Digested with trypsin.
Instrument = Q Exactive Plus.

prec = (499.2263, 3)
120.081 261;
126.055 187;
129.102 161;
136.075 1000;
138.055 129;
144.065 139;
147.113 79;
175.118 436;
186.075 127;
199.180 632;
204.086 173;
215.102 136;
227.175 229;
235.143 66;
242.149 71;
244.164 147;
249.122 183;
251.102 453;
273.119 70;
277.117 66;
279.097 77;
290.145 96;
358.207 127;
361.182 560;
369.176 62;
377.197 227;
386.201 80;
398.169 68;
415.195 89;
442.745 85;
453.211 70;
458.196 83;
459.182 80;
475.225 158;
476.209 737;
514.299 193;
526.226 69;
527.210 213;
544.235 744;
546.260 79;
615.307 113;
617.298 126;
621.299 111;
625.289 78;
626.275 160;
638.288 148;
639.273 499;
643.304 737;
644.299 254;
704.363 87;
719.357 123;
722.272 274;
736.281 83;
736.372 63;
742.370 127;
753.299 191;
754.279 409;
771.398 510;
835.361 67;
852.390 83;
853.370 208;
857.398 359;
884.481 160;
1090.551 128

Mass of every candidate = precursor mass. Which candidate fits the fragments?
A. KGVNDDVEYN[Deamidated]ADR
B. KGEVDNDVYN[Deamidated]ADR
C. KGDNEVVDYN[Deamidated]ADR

Choose C, KGDNEVVDYN[Deamidated]ADR. The number of matched b and y ions is 6 for A, 8 for B and 11 for C.

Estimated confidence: near certain
Assigned peaks: 136.075 [imm Y], 175.118 [y1], 215.102 [int(VD)], 251.102 [int(DY-CO)], 273.119 [y2-NH3], 279.097 [int(DY)], 290.145 [y2], 361.182 [y3], 398.169 [b4-NH3], 415.195 [b4], 458.196 [y4-H2O], 459.182 [y4-NH3], 476.209 [y4], 526.226 [b5-H2O], 527.210 [b5-NH3], 544.235 [b5], 615.307 [a6], 625.289 [b6-H2O], 626.275 [b6-NH3], 639.273 [y5], 643.304 [b6], 736.281 [y6-H2O], 742.370 [b7], 835.361 [y7-H2O], 853.370 [y7], 857.398 [b8]